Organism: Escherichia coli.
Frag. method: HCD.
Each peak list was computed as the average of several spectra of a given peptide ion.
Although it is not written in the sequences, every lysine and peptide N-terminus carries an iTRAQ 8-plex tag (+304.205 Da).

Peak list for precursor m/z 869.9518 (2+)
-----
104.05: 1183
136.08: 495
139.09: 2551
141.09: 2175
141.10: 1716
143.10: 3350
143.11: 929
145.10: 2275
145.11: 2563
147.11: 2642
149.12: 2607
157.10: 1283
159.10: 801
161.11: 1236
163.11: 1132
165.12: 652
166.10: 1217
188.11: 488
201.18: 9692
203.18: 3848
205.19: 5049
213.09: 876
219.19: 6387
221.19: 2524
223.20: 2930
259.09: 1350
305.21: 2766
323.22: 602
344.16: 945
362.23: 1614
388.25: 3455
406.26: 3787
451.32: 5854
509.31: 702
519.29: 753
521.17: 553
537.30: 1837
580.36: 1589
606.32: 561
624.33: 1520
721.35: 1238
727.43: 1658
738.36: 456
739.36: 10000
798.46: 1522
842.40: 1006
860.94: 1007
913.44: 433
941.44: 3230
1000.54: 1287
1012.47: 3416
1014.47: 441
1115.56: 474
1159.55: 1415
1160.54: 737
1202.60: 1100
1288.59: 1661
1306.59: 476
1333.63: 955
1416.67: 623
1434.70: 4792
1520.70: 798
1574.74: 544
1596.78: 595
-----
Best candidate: TMSDMAAFEK (confidence 0.99)
Formula: C61[13C]14H123N17[15N]2O23S2; Theoretical neutral mass: 1737.8891 Da; Bond coverage: 8 of 9; Source protein: Cytochrome bo(3) ubiquinol oxidase subunit 2 (cyoA, P0ABJ1); Residues: 244-253; Protein's organism: Escherichia coli
Labelled peaks:
* 104.05 = M immonium
* 305.21 = whole tag
* 406.26 = b1
* 451.32 = y1
* 509.31 = a2
* 519.29 = b2-H2O
* 537.30 = b2
* 580.36 = y2
* 606.32 = b3-H2O
* 624.33 = b3
* 721.35 = b4-H2O
* 727.43 = y3
* 739.36 = b4
* 798.46 = y4
* 860.94 = parent-H2O++
* 913.44 = a6
* 941.44 = b6
* 1000.54 = y6
* 1012.47 = b7
* 1115.56 = y7
* 1159.55 = b8
* 1160.54 = b8 13C
* 1202.60 = y8
* 1288.59 = b9
* 1333.63 = y9